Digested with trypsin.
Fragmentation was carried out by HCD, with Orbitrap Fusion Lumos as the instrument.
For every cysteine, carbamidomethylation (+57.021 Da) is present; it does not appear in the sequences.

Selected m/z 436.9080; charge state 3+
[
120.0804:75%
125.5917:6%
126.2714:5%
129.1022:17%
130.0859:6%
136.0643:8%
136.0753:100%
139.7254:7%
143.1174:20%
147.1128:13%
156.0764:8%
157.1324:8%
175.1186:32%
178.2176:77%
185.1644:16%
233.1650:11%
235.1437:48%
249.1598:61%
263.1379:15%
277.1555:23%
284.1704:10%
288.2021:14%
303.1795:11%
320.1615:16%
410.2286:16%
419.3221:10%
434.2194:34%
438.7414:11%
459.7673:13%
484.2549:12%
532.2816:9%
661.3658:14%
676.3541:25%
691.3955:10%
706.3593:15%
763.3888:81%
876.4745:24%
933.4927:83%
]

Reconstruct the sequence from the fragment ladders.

The uncharged mass of the precursor at m/z 436.9080 (3+) is 1307.702 Da.

The y series goes from the C-terminus, and its starting value is water plus a proton (19.018):
y1 175.1186: +156.1008 = R
y2 303.1795: +128.0609 = Q
y3 434.2194: +131.0399 = M
y ion 676.3541: +242.1347 = possibly E + L/I, or K + N (order not shown)
y ion 763.3888: +87.0347 = S
y ion 876.4745: +113.0857 = L/I
y ion 933.4927: +57.0182 = G
Delta (MH+ - last y): 375.22 = an unresolved gap

Together the steps give (375.22 Da)GLS(242.1347 Da)MQR, with each open stretch written as its mass. L is written for L/I.

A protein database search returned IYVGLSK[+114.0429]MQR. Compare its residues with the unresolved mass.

Gap 375.22 -> IYV (375.216)
Gap 242.1347 -> K[+114.0429] (242.138)
Its calculated mass is 1307.702 Da, and the precursor gives 1307.702.

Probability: 99%
What each peak is:
- immonium Y, 136.08
- y7, 933.49
- y5, 763.39
- a2, 249.16
- internal-YV-CO, 235.14
- y3, 434.22
- y1, 175.12
- y4, 676.35
- y6, 876.47
- b2, 277.16
- internal-YVG, 320.16
- internal-YV, 263.14
- y6++, 438.74
- y2, 303.18